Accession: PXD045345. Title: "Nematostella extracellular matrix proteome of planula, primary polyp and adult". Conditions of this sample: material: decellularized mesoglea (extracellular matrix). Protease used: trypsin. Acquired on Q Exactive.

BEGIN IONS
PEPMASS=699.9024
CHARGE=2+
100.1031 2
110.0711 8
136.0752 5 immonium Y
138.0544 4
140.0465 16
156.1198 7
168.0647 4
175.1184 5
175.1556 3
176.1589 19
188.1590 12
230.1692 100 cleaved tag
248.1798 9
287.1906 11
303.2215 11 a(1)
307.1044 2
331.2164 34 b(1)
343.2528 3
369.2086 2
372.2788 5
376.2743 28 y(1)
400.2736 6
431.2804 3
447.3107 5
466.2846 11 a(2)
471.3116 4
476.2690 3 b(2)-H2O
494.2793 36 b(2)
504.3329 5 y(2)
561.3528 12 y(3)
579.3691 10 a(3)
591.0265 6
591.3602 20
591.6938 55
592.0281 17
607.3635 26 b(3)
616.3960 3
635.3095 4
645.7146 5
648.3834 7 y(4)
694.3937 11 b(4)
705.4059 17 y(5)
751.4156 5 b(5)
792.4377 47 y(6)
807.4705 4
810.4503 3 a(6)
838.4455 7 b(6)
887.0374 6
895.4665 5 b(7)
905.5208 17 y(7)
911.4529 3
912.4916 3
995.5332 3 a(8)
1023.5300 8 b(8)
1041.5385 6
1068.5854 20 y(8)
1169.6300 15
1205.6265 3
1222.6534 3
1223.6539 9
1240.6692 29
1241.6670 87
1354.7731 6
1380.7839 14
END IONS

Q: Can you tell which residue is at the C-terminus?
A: Lysine, written K.

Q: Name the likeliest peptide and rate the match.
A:
1. [TMT6plex]-TYISGSGQK[TMT6plex] | 0.99

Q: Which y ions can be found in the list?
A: y1, y2, y3, y4, y5, y6, y7 and y8.

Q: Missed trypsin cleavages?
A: The peptide contains none.